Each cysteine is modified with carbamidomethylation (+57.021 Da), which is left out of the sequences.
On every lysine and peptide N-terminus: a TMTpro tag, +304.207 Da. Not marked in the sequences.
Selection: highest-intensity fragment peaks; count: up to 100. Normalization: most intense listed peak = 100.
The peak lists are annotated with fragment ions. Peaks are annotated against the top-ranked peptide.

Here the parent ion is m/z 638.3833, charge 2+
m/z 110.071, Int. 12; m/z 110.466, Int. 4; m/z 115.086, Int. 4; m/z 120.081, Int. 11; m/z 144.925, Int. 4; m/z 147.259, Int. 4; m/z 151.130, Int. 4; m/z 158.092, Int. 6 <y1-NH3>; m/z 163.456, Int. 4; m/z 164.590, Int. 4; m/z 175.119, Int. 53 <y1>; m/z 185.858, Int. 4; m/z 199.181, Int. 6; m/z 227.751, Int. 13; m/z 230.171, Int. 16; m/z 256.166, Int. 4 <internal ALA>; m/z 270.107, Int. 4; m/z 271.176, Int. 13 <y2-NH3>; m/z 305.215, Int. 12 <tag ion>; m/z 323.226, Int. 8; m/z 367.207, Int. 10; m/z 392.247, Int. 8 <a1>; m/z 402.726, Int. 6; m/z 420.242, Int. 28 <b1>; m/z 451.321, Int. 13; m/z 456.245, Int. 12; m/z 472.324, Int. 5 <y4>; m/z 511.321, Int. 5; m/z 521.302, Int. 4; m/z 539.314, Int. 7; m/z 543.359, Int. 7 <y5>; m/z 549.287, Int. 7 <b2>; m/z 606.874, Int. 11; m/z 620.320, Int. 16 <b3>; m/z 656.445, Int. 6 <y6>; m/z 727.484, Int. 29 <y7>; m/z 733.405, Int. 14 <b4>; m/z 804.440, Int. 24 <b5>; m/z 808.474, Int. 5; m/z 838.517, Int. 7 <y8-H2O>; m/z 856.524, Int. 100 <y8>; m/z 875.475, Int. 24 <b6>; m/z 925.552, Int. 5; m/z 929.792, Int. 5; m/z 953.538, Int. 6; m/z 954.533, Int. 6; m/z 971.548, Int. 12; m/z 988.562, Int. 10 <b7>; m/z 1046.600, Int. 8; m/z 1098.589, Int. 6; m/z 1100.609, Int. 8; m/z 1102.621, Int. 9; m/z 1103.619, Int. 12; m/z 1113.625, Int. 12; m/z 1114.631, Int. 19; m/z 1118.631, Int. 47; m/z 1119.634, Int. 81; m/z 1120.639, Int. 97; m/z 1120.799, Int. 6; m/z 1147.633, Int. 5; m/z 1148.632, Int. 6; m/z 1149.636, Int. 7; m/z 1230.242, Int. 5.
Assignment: N(+0.98)EALAALLR 0.99
Formula: C50[13C]7H99N13[15N]2O17
Calculated monoisotopic mass: 1274.7519 Da
Bond coverage: 8 of 8
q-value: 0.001
Precursor neutral mass: 1274.752 Da
Order not fixed by the main ion series: none

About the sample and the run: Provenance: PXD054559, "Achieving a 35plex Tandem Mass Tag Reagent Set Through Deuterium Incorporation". The analysed material came from Homo sapiens. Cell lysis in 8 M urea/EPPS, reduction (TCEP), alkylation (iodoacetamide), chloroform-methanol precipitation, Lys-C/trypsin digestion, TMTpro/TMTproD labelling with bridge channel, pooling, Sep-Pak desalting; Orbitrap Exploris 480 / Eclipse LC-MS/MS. The sample: material: cells. Protease for the digest: trypsin. Fragmentation was done with HCD.